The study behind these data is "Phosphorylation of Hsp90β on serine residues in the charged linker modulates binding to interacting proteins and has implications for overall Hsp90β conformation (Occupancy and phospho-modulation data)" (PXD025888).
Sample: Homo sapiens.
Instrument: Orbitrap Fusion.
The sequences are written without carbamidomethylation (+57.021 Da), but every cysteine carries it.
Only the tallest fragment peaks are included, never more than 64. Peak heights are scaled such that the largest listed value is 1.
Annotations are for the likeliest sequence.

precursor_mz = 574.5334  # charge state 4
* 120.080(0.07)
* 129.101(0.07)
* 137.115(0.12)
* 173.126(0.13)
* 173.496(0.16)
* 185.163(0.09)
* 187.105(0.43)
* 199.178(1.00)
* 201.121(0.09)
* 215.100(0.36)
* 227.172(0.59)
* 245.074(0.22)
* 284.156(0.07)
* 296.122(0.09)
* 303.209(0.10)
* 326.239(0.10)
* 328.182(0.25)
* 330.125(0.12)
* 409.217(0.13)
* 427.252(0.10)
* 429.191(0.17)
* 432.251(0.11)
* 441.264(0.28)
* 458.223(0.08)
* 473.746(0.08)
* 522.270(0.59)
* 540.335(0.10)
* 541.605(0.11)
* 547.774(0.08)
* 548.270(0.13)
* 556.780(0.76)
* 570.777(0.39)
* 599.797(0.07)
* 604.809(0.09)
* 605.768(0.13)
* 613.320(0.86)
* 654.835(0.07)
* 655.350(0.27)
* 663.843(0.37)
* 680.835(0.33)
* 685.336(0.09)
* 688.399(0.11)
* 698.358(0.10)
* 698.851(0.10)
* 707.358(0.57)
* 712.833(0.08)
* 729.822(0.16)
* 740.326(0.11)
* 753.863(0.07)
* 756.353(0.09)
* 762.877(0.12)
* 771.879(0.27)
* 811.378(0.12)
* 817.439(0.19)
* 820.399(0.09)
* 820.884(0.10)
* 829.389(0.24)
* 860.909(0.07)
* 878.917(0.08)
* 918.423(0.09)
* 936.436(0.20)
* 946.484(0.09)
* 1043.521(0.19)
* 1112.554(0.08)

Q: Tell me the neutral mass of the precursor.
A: A neutral mass of 2294.104 Da follows from (m/z − 1.00728) × 4.

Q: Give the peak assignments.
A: 303.209 [y2], 432.251 [y3], 688.399 [y5], 817.439 [y6], 409.217 [y6(2+)], 946.484 [y7], 473.746 [y7(2+)], 1043.521 [y8], 522.270 [y8(2+)], 605.768 [y9(2+)], 712.833 [y11(2+)], 756.353 [y12(2+)], 227.172 [b2], 326.239 [b3], 441.264 [b4], 540.335 [b5], 655.350 [b6], 129.101 [y1-18], 1112.554 [y9-98], 556.780 [y9-98(2+)], 613.320 [y10-98(2+)], 663.843 [y11-98(2+)], 707.358 [y12-98(2+)], 771.879 [y13-98(2+)], 829.389 [y14-98(2+)], 878.917 [y15-98(2+)], 936.436 [y16-98(2+)], 199.178 [a2], 187.105 [internal-VD-28], 215.100 [internal-VD], 245.074 [internal-DE], 328.182 [internal-LVD], 330.125 [internal-DVD], 427.252 [internal-LVDV], 429.191 [internal-VDVD]

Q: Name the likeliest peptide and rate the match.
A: LLVDVDESTLS(ph)PEEQKERK (prob. 0.99)

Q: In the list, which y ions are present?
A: y2, y3, y5, y6, y7, y8, y9, y11 and y12.

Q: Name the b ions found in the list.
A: b2, b3, b4, b5 and b6.

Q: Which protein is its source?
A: Splicing factor 3B subunit 1 (SF3B1, O75533), residues 478 to 496.